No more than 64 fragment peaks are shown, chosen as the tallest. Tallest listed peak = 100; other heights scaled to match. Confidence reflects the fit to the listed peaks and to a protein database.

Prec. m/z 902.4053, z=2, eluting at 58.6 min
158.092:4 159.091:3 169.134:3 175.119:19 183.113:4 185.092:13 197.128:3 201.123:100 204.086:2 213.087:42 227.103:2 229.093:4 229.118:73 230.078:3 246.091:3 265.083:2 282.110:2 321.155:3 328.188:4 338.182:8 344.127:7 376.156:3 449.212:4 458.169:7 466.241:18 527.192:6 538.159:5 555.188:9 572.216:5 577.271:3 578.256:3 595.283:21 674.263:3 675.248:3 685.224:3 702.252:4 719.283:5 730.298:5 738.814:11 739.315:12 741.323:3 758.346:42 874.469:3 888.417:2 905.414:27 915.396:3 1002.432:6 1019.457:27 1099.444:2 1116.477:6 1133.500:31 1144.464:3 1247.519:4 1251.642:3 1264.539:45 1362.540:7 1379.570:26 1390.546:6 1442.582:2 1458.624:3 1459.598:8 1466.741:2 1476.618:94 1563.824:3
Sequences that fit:
1. DLVPDMNNFYEQYR - 0.99
PTMs: none | Elemental formula: C80H114N20O26S | Monoisotopic mass: 1802.7934 Da | Precursor mass error: +1.5 ppm | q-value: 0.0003 | Order not shown by the fragments: D1-L2
Peak labels:
y1-NH3+	158.092
int VP-CO	169.134
y1+	175.119
int PD-CO	185.092
int VP	197.128
a2+	201.123
int PD	213.087
int NN	229.093
b2+	229.118
int MN	246.091
y2-NH3+	321.155
b3+	328.188
y2+	338.182
int PDM	344.127
y3-NH3+	449.212
int PDMN	458.169
y3+	466.241
int PDMNN	572.216
y4-H2O+	577.271
y4-NH3+	578.256
y4+	595.283
int PDMNNF	719.283
y11-NH3++	730.298
y11++	738.814
y11++ isotope	739.315
y5-NH3+	741.323
y5+	758.346
y6+	905.414
y7-NH3+	1002.432
y7+	1019.457
y8-NH3+	1116.477
y8+	1133.500
y9-NH3+	1247.519
y9+	1264.539
y10-NH3+	1362.540
y10+	1379.570
y11-NH3+	1459.598
y11+	1476.618

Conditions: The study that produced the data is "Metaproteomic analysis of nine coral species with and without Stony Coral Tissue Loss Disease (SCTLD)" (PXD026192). Sample details: organism: Dichocoenia stokesii; material: coral nubbin (tissue with skeleton). Protease for the digest: trypsin. Tandem mass spectra were obtained on Orbitrap Fusion Lumos.